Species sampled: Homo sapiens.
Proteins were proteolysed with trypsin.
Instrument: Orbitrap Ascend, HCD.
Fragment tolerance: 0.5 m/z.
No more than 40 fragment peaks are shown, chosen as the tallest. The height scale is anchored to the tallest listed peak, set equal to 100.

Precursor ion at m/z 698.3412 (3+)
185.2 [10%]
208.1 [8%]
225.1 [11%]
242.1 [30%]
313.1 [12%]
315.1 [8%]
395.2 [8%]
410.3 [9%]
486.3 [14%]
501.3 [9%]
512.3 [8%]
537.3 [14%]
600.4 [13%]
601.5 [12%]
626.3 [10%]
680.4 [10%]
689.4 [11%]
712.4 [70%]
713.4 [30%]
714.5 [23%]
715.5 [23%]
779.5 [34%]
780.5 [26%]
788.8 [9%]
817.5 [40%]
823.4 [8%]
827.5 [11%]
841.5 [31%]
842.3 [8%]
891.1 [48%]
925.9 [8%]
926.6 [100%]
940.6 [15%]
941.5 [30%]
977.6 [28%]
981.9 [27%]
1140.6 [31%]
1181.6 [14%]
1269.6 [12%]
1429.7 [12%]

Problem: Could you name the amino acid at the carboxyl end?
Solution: Arginine, R.

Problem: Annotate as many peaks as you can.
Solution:
185.2 y1
486.3 y4
712.4 y6
841.5 y7
977.6 y8
1140.6 y9
1269.6 y10
1429.7 y11
715.5 y11²⁺
788.8 y12²⁺
817.5 y13²⁺
891.1 y14²⁺
926.6 y15²⁺
242.1 b2
313.1 b3
823.4 y7-H2O
225.1 b2-NH3
713.4 y6+i
842.3 y7+i

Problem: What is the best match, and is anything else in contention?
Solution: LQAFGFC[+57.0215]EYK[+8.0142]EPESTLR[+10.0083]
Certainty: 0.99

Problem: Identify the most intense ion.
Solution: The ion y15²⁺ gives the peak at m/z 926.6; it corresponds to the last 15 residues (AFGFCEYKEPESTLR), charge 2+.

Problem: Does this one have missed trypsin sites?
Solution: The peptide contains none.

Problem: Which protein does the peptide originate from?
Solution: RNA-binding protein 25 (RBM25, P49756), residues 126 to 142.

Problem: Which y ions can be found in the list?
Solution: y1, y4, y6, y7, y8, y9, y10, y11, y12, y13, y14 and y15.